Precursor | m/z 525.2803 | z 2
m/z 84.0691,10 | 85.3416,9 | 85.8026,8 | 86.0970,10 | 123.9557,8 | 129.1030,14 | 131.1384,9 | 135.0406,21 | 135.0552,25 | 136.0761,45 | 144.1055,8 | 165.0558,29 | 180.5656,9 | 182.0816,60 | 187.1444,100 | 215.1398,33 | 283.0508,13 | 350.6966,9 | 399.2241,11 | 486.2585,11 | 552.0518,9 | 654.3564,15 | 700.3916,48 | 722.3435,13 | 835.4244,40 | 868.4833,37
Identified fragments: {"187.14": "a2", "182.08": "y1", "700.39": "b6", "136.08": "imm(Y)", "835.42": "y7", "868.48": "b8", "215.14": "b2", "722.34": "y6", "486.26": "int(LKED)", "399.22": "b7 2+", "86.10": "imm(L/I)", "350.70": "b6 2+"}
Shortlist: {"TLLKEDPAY": "99%"}
Theoretical neutral mass: 1048.5441 Da
Precursor mass error: +1.9 ppm
Matched intensity: 69%
Backbone bonds with an ion: 5 of 8
Protein: SURP and G-patch domain-containing protein 2 (SUGP2, Q8IX01)
Organism: Homo sapiens
Residues the ladder does not order: T1-L2, K4-D6

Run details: Sample organism: Homo sapiens. Recorded for this sample: strain: 721.221 B-lymphoblastoid cell line (monoallelic HLA); material: cells; genotype: HLA-B*15:02; treatment: no drug; extract: HLA class I-bound peptides (W6/32 immunoprecipitation, acid elution). Proteolytic digestion was not part of the sample preparation. Instrument: Orbitrap Fusion; fragmentation: HCD.